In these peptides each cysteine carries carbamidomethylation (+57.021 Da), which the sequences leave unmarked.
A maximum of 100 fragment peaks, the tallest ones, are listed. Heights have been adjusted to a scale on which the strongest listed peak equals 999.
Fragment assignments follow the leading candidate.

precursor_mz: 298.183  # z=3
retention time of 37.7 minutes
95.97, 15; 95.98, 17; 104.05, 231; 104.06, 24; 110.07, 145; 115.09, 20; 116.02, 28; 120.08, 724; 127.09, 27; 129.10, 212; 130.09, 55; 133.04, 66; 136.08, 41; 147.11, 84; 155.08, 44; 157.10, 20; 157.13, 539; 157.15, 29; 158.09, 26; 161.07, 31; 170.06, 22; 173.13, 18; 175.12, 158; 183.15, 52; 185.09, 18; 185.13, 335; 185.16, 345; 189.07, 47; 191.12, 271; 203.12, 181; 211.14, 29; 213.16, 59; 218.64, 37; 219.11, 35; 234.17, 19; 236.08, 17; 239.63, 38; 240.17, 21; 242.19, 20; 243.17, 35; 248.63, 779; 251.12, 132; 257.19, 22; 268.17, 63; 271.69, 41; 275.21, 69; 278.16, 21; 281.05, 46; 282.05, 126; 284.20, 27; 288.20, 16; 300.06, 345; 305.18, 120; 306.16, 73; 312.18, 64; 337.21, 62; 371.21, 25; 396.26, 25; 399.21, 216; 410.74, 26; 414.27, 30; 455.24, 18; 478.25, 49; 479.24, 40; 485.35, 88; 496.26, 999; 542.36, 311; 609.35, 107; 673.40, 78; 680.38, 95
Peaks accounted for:
- y1, 175.12
- y2, 312.18
- y3, 399.21
- y4, 496.26
- y4++, 248.63
- y5, 609.35
- y5++, 305.18
- y6, 680.38
- b2, 213.16
- b3, 284.20
- y1-NH3, 158.09
- y4-H2O, 478.25
- y4-NH3, 479.24
- y4-H2O++, 239.63
- a2, 185.16
- Imm-H, 110.07
Sequence: VLALPSHR (prob. 0.99)
Monoisotopic mass: 891.5290 Da | Cleavages seen: 6 of 7 | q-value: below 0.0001 | Precursor neutral mass: 891.527 Da | Order taken from the database: V1-L2

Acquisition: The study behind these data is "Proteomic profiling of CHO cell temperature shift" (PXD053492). Species of origin: Cricetulus griseus. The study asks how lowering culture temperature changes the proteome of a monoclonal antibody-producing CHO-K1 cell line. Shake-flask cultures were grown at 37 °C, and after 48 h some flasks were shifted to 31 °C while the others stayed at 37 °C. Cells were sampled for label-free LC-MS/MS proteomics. The sample: strain: CHO-K1 (monoclonal antibody producing); material: cells; medium: SFM-II; treatment: 37 °C (no shift). Cleavage enzyme: trypsin. Instrument and fragmentation method: Orbitrap Eclipse, HCD.